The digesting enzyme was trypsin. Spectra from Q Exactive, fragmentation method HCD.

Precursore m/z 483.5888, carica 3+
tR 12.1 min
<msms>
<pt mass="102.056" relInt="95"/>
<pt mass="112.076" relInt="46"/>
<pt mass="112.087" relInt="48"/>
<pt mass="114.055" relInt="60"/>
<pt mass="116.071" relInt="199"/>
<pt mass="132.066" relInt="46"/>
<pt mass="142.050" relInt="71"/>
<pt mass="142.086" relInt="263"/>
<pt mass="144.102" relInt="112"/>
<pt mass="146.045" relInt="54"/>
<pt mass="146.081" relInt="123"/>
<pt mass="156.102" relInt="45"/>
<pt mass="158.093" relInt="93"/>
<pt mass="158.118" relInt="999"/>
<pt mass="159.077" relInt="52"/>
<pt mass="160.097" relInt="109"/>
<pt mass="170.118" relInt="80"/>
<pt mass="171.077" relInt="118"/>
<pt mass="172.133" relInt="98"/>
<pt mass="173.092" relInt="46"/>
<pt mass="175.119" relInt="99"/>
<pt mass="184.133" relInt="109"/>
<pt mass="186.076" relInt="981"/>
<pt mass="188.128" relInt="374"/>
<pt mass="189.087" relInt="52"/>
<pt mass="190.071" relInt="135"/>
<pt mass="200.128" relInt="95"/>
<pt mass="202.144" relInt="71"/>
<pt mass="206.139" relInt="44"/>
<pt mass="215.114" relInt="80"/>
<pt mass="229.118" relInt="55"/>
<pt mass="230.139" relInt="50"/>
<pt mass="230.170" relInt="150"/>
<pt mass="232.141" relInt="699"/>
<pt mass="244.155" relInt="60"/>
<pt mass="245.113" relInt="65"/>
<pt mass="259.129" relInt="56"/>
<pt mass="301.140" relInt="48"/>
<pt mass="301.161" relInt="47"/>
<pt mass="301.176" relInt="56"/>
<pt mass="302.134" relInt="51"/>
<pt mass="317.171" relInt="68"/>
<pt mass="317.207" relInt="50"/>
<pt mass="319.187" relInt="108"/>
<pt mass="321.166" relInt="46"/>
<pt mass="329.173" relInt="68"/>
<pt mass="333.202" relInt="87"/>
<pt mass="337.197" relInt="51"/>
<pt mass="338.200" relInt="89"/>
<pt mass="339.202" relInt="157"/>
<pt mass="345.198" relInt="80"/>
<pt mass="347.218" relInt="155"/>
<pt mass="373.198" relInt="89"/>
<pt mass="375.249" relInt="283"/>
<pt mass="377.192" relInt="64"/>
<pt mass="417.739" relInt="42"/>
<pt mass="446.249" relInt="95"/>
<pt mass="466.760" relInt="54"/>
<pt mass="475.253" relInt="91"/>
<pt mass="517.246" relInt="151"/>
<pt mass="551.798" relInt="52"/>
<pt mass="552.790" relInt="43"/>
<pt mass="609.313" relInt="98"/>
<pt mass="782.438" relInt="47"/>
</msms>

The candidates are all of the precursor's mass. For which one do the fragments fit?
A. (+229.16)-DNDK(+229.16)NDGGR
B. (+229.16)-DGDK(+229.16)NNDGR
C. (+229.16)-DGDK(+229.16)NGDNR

The answer is B.

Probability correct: 99%
Identified fragments: y1 (175.119), y2 (232.141), y6++ (466.760), y8++ (552.790), b1 (345.198), b3 (517.246), b6++ (551.798), b7++ (609.313), y1-NH3 (158.093), y2-NH3 (215.114), immonium R-NH3 (112.087), whole tag (230.170)